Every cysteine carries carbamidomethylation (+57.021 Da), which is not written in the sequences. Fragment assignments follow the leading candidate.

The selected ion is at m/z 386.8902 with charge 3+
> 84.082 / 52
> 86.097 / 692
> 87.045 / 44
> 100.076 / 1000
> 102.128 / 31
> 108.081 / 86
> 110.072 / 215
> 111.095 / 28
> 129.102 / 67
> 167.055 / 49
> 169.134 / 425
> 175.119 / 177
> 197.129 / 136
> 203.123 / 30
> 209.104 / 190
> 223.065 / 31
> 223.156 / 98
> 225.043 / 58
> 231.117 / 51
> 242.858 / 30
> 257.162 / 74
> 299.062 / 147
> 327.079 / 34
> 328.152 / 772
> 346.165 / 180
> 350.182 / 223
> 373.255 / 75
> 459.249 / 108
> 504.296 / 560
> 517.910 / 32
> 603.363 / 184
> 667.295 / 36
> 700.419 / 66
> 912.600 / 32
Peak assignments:
86.097	L/I immonium
110.072	H immonium
169.134	int PV-CO
175.119	y1
197.129	int PV
203.123	int VM-CO
209.104	b2
231.117	int VM
257.162	y2-NH3
328.152	b3-H2O
346.165	b3
373.255	y3
459.249	b4
504.296	y4
603.363	y5
700.419	y6
Match: HAHIPVMVVR
How sure: near certain
Theoretical neutral mass: 1157.6492 Da
Precursor mass error: -0.3 ppm
Bond coverage: 7 of 9
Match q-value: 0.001
Stretches of unproven order: H1-A2

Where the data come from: Digestion: trypsin.